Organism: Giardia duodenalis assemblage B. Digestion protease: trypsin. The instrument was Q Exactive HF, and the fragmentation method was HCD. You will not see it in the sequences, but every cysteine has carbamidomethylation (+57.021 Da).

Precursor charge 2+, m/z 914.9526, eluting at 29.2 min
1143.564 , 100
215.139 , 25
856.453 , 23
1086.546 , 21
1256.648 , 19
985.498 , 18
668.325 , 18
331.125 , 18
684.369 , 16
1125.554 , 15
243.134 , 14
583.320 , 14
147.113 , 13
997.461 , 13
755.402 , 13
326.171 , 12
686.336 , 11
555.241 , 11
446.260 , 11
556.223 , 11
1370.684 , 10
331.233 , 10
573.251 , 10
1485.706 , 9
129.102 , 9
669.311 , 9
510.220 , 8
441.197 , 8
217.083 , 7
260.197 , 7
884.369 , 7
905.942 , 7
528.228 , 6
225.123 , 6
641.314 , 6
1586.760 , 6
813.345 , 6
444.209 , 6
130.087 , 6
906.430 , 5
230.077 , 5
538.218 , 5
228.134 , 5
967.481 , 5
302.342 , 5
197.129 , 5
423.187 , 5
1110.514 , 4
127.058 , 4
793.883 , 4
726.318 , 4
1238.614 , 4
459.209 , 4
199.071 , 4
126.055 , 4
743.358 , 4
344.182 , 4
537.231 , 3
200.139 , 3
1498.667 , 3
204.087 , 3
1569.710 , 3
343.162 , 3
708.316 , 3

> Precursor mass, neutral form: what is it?
1827.891 Da, where the mass equals 2 times (m/z − 1.00728).

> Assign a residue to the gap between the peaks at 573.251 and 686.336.
The residue matching the gap of 113.085 is leucine or isoleucine (L/I), residue mass 113.084.

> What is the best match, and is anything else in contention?
ELTDNLGTETATHDALK [99%]

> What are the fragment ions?
mz,ion
129.102,y1-H2O
130.087,y1-NH3
147.113,y1
199.071,internal TD-H2O
200.139,internal NL-CO
215.139,a2
217.083,internal TD
225.123,b2-H2O
228.134,internal NL
230.077,internal DN
243.134,b2
260.197,y2
326.171,b3-H2O
331.125,internal TDN
331.233,y3
343.162,internal DNL
344.182,b3
441.197,b4-H2O
444.209,internal LTDN
446.260,y4
459.209,b4
555.241,b5-H2O
556.223,b5-NH3
573.251,b5
583.320,y5
668.325,b6-H2O
669.311,b6-NH3
684.369,y6
686.336,b6
743.358,b7
755.402,y7
793.883,y15++
856.453,y8
905.942,p-H2O++
906.430,p-NH3++
967.481,y9-H2O
985.498,y9
1086.546,y10
1125.554,y11-H2O
1143.564,y11
1256.648,y12
1370.684,y13
1485.706,y14
1498.667,b14
1569.710,b15
1586.760,y15